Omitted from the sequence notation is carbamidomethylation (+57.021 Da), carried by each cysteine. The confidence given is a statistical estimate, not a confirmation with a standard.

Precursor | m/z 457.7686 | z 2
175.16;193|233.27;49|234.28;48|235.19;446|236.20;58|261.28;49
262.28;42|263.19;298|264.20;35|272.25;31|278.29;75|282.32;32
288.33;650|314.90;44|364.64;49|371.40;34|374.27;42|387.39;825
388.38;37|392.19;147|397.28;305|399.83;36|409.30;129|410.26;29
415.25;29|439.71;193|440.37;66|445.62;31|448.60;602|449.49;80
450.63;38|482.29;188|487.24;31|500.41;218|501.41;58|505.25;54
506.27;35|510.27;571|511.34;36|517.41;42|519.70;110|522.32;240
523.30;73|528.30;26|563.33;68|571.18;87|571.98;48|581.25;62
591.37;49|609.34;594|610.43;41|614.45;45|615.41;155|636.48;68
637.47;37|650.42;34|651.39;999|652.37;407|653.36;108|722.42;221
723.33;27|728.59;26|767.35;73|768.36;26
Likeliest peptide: EGLDLVLR (very strong)
Mods: none; Calculated mass: 913.5233 Da; Error: -0.7 ppm; Bond coverage: 6 of 7; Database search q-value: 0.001; Observed mass: 913.523 Da
Interpreted peaks: {"y1": 175.16, "y2": 288.33, "y3": 387.39, "y4": 500.41, "y5": 615.41, "y6": 728.59, "b4": 415.25, "b5": 528.30, "b4-H2O": 397.28, "b5-H2O": 510.27, "b6-H2O": 609.34, "b7-H2O": 722.42, "a3": 272.25, "precursor-H2O(2+)": 448.60, "y3 M+1": 388.38, "y4 M+1": 501.41, "b5-H2O M+1": 511.34, "b6-H2O M+1": 610.43, "b7-H2O M+1": 723.33}

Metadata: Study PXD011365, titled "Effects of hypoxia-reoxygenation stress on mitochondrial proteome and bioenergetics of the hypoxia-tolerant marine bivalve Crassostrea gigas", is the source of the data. Species: Magallana gigas. Sample conditions: material: gill mitochondria; extract: phosphoprotein-enriched mitochondrial proteins. For digestion, trypsin was used. Fragment masses are of low resolution, good to about 0.5 m/z.